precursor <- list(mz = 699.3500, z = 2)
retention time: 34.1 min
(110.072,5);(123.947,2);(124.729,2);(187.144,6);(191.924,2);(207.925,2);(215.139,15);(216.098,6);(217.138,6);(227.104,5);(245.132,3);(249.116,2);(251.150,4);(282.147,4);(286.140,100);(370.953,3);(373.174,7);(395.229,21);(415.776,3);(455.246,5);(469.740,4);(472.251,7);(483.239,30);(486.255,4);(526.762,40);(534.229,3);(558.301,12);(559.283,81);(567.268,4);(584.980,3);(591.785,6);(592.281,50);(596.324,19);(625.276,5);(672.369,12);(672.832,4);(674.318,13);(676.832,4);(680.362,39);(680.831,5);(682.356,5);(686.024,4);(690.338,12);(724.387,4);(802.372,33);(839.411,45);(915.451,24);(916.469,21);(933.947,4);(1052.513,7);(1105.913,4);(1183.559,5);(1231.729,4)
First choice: TIMHIQDPASQ[Deamidated]R (confidence 99%)
Elemental formula: C58H96N18O20S | Theoretical neutral mass: 1396.6769 Da | Precursor error: +6.1 ppm | Explained intensity: 57% | Backbone bonds with an ion: 6 of 11 | From protein: NAD kinase (NADK, O95544) | Organism: Homo sapiens | Neutral mass: 1396.685 Da | Order not shown by the fragments: T1-I2, P8-R12
Peak assignments: 110.072 -> Imm-H, 187.144 -> a2, 215.139 -> b2, 217.138 -> IM-CO internal, 245.132 -> IM internal, 251.150 -> HI internal, 455.246 -> a4, 483.239 -> b4, 526.762 -> y9 2+, 559.283 -> y5, 592.281 -> y10 2+, 596.324 -> b5, 674.318 -> y6, 690.338 -> precursor-H2O 2+, 724.387 -> b6, 802.372 -> y7, 839.411 -> b7, 915.451 -> y8, 1052.513 -> y9, 1183.559 -> y10

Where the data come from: The sample material stems from Homo sapiens. Fragmentation | HCD.